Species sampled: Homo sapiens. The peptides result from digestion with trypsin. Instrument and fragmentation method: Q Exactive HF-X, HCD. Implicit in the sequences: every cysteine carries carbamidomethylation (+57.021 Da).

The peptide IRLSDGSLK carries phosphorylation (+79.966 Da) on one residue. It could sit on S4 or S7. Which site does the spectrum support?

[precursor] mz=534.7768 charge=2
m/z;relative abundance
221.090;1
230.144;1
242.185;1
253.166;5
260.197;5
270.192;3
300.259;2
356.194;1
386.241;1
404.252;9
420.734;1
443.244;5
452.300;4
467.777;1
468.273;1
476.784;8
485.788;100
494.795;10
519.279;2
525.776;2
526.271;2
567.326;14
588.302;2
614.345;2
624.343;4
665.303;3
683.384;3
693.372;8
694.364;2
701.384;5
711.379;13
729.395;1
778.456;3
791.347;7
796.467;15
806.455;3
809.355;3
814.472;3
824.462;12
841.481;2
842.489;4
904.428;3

With the modification on S4 there is a fit to y4 at 404.252, y5 at 519.279 and b5 at 665.303; with it on S7 there is not. The site of modification is S4; the peptide is IRLS(+79.97)DGSLK.

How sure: very strong
Fragment assignments: y2 260.197 | y4 404.252 | y5 519.279 | b2 270.192 | b5 665.303 | b7 809.355 | y2-H2O 242.185 | y4-H2O 386.241 | y6-H3PO4 588.302 | y7-H3PO4 701.384 | b2-NH3 253.166 | b4-H3PO4 452.300 | b5-H3PO4 567.326 | b6-H3PO4 624.343 | b7-H3PO4 711.379 | b7-H2O 791.347 | b7-H3PO4^2+ 356.194 | b8-H3PO4 824.462 | b8-H2O 904.428 | p-H3PO4^2+ 485.788 | p-H2O^2+ 525.776